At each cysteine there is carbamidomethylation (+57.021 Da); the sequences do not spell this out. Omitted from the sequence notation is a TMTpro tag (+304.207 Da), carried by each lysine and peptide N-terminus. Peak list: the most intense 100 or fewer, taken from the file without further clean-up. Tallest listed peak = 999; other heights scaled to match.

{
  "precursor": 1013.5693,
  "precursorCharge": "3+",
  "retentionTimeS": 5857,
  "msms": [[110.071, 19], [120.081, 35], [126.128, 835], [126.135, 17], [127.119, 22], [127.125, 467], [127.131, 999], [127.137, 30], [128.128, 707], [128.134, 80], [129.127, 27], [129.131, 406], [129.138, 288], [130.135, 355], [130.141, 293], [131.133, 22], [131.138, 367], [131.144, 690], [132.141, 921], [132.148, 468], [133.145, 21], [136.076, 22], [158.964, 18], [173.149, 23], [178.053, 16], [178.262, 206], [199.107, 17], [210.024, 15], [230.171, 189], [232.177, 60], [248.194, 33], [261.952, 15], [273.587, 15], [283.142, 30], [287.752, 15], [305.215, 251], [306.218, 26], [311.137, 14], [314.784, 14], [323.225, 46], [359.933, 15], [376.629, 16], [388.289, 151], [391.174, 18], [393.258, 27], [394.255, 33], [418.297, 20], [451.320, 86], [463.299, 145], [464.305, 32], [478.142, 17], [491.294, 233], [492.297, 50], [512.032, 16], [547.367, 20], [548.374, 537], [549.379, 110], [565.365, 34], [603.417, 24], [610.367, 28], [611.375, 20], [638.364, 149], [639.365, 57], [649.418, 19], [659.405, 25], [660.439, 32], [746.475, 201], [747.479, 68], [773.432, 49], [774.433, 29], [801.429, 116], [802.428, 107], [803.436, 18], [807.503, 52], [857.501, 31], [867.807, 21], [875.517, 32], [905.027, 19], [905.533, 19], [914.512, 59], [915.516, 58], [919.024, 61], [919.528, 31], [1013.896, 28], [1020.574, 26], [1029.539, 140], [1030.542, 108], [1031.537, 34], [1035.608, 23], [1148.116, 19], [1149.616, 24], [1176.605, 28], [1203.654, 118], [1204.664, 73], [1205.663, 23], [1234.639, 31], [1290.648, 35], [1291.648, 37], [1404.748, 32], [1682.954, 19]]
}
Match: WFYIDFGGLKPSGSEPTPK, very strong, 99%
Modified residues: only the fixed ones; Chemical formula: C126[13C]21H219N25[15N]6O37; Theoretical neutral mass: 3037.6735 Da; Precursor mass error: +4.1 ppm; Cleavages seen: 13 of 18; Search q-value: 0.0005; Protein's organism: Mus musculus; Neutral mass: 3037.686 Da; Residues whose order the peaks leave open: L9-K10, P11-S14
Fragment assignments: y_1 (451.320); y_2 (548.374); y_3 (649.418); y_4 (746.475); y_5 (875.517); y_9 (1203.654); b_1 (491.294); b_2 (638.364); b_3 (801.429); b_4 (914.512); b_5 (1029.539); b_6 (1176.605); b_8 (1290.648); y_5-H2O (857.501); a_1 (463.299); a_2 (610.367); a_3 (773.432); PT internal (199.107); FY-CO internal (283.142); FY internal (311.137); GLK internal (603.417); GGLK internal (660.439); imm. F (120.081); imm. Y (136.076); tag ion (305.215); reporter ion (126.128); reporter ion (126.135); reporter ion (127.119); reporter ion (127.125); reporter ion (127.131); reporter ion (127.137); reporter ion (128.128); reporter ion (128.134); reporter ion (129.127); reporter ion (129.131); reporter ion (129.138); reporter ion (130.135); reporter ion (130.141); reporter ion (131.133); reporter ion (131.138); reporter ion (131.144); reporter ion (132.141); reporter ion (132.148); reporter ion (133.145); tag ion M+1 (306.218); a_1 M+1 (464.305); b_1 M+1 (492.297); y_2 M+1 (549.379); a_2 M+1 (611.375); b_2 M+1 (639.365); y_4 M+1 (747.479); a_3 M+1 (774.433); b_3 M+1 (802.428); b_3 M+2 (803.436); b_4 M+1 (915.516); b_5 M+1 (1030.542); b_5 M+2 (1031.537); y_9 M+1 (1204.664); y_9 M+2 (1205.663); b_8 M+1 (1291.648)

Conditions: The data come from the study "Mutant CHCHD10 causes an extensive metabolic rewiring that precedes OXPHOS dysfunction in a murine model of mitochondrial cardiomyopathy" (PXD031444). The sample under study is from Mus musculus. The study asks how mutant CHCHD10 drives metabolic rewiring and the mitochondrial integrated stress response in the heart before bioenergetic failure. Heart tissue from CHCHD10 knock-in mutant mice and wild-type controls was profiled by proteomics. Conditions of this sample: material: heart. Proteolysis was carried out with trypsin. MS2 spectra: HCD, acquired on Orbitrap Fusion Lumos.